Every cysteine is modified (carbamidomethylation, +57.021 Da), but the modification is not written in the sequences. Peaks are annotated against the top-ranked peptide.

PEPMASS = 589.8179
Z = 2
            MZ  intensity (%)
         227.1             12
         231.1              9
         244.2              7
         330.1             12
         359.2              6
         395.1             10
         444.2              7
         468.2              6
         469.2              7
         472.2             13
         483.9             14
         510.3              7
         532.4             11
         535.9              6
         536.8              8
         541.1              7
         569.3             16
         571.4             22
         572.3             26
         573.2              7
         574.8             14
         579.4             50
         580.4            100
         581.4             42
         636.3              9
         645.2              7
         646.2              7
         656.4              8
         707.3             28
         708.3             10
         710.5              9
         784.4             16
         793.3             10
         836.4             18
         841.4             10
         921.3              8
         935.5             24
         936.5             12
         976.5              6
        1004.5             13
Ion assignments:
m/z 395.1: y3 +GYR
m/z 636.3: y5 +LQ
m/z 707.3: y6 +A
m/z 836.4: y7 +E
m/z 935.5: y8 +V
m/z 468.2: y8^2
m/z 244.2: b2 +SR
m/z 472.2: b4 +VE
m/z 656.4: b6 +AL
m/z 784.4: b7 +Q
m/z 841.4: b8 +G
m/z 1004.5: b9 +Y
m/z 227.1: b2-NH3
m/z 444.2: a4
m/z 976.5: a9
m/z 580.4: prec-H2O^2
m/z 708.3: y6 M+1
m/z 936.5: y8 M+1
Candidate: SRVEALQGYR
Confidence: 99%
Chemical formula: C50H83N17O16; Calculated monoisotopic mass: 1177.6204 Da; Cleavages seen: 8 of 9; Species: Chlamydomonas reinhardtii; Precursor neutral mass: 1177.621 Da

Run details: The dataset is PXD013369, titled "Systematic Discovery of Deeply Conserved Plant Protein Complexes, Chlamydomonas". In terms of species, the sample is from Chlamydomonas reinhardtii. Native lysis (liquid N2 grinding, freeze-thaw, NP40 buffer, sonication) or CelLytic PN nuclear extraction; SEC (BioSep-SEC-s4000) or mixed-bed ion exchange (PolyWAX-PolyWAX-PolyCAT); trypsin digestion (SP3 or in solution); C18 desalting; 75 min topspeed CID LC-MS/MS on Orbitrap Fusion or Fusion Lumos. Recorded for this sample: run type: fraction series; strain: UTEX 2337 (cell wall-less); material: whole cells; extract: nuclear extract (CelLytic PN kit); method: size exclusion fractionation (BioSep-SEC-s4000), Orbitrap Fusion; fraction: 14. Proteins were subjected to digestion with trypsin. MS2 resolution: low (0.5 m/z tolerance).